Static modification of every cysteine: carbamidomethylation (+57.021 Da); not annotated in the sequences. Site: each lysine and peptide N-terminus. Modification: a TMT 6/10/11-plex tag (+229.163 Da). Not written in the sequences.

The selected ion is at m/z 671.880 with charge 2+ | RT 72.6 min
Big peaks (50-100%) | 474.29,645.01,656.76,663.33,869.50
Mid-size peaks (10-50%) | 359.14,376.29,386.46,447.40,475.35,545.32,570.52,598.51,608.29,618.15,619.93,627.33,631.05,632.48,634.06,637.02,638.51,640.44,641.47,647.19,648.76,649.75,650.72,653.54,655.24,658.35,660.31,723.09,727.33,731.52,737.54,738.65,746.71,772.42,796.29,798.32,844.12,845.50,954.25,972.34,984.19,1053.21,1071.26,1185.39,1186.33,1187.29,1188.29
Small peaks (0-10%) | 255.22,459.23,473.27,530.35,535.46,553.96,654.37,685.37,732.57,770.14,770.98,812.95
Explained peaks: 685.37 [y6]; 869.50 [y8]; 359.14 [b1]; 474.29 [b2]; 545.32 [b3]; 658.35 [b4]; 772.42 [b5]; 640.44 [b4-H2O]; 663.33 [p-H2O 2+]; 475.35 [b2 isotope]
Proposed sequence: EDALNLSVPR
Confidence: 0.99
Modified residues: only the fixed ones | Share of listed intensity explained: 26% | Bond coverage: 5 of 9 | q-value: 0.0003 | Neutral mass: 1341.745 Da

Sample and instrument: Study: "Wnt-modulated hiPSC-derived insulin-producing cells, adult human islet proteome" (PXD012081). The sample analysed here came from Homo sapiens. Digestion: trypsin. The instrument was Orbitrap Fusion, and the fragmentation method was CID. Low-resolution MS/MS; allow 0.5 m/z on fragment masses.